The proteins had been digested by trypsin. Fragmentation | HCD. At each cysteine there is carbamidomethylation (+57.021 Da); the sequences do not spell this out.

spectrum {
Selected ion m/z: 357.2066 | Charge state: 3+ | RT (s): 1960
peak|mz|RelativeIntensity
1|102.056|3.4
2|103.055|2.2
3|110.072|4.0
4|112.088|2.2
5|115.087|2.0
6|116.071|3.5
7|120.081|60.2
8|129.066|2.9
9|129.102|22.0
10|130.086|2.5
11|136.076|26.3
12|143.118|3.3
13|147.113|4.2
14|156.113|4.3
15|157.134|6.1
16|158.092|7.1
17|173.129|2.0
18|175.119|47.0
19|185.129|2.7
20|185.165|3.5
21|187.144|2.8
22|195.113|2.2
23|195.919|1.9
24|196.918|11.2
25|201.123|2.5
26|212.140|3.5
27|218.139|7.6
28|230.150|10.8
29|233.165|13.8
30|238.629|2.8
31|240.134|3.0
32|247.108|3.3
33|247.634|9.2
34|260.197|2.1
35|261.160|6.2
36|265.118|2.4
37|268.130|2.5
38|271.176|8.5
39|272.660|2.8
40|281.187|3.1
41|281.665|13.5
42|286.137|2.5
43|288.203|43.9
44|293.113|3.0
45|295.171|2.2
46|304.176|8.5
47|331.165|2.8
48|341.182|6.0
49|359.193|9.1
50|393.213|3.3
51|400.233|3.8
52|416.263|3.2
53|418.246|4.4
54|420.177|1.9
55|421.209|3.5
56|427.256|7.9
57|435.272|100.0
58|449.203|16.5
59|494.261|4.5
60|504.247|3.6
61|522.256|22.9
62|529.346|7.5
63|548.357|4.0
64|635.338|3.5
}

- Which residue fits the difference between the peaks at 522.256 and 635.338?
  The spacing of 113.082 matches leucine or isoleucine (L/I), whose residue mass is 113.084.

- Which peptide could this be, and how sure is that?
  TKEYIFLR
Probability correct: 0.99
Alternatives: nothing close

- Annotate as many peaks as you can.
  [(435.272, "y3"), (120.081, "imm F"), (175.119, "y1"), (288.203, "y2"), (136.076, "imm Y"), (522.256, "b4"), (233.165, "int(IF-28)"), (230.150, "b2"), (359.193, "b3"), (271.176, "y2-17"), (218.139, "y3^2"), (158.092, "y1-17"), (261.160, "int(IF)"), (341.182, "b3-18"), (494.261, "a4"), (418.246, "y3-17"), (548.357, "y4"), (504.247, "b4-18"), (212.140, "b2-18"), (421.209, "int(KEY)"), (635.338, "b5"), (102.056, "imm E"), (293.113, "int(EY)"), (265.118, "int(EY-28)"), (112.088, "imm R-17")]

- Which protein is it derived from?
  Probable helicase with zinc finger domain (HELZ, P42694), residues 563 to 570.

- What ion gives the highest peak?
  The m/z 435.272 peak is y3, meaning the last 3 residues (FLR), charge 1+.

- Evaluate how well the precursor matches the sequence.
  The calculated m/z is 357.2062, so the error is +1.1 ppm.

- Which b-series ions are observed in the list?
  b2, b3, b4 and b5.